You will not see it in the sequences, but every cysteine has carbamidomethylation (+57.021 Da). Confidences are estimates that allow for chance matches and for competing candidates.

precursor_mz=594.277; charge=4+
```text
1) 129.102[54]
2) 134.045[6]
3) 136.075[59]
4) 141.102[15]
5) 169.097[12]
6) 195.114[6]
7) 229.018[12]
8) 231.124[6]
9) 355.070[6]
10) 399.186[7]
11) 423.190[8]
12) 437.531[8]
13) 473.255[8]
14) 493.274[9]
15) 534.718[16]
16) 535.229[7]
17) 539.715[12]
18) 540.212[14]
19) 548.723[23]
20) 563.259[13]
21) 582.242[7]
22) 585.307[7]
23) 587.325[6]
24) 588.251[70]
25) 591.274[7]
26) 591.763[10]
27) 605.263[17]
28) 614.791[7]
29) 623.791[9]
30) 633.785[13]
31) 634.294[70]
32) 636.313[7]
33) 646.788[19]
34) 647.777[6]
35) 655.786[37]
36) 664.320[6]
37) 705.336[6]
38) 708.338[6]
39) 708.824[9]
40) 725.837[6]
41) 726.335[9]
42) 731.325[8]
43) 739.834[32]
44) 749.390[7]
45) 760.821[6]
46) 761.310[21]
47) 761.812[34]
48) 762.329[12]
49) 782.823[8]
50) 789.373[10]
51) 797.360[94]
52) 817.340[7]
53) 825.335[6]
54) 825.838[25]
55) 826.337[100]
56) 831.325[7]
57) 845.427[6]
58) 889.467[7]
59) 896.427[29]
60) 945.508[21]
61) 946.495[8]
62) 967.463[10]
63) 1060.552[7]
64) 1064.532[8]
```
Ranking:
#1 KHNNCM[+15.9949]ASHLTPAVYARLCD (90%)
Modifications: oxidation on M6
Calculated mass: 2373.0776 Da
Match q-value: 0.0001
Species: Homo sapiens
Measured neutral mass: 2373.079 Da
Stretches of unproven order: K1-H9, R17-C19
Fragment assignments: 134.045 = y1; 563.259 = y4; 634.294 = y5; 797.360 = y6; 399.186 = y6^2; 896.427 = y7; 967.463 = y8; 1064.532 = y9; 548.723 = b9^2; 605.263 = b10^2; 655.786 = b11^2; 437.531 = b11^3; 739.834 = b13^2; 789.373 = b14^2; 539.715 = b9-H2O^2; 540.212 = b9-NH3^2; 646.788 = b11-H2O^2; 731.325 = b13-NH3^2; 141.102 = internal PA-CO; 169.097 = internal PA; 136.075 = imm. Y

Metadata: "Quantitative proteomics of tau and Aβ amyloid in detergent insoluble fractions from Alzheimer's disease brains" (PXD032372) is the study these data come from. Taxonomy: Homo sapiens. Recorded for this sample: material: frontal cortex; clinical group: Alzheimer's disease. The protease here was Lys-N. MS instrument: Orbitrap Eclipse | fragmentation: HCD.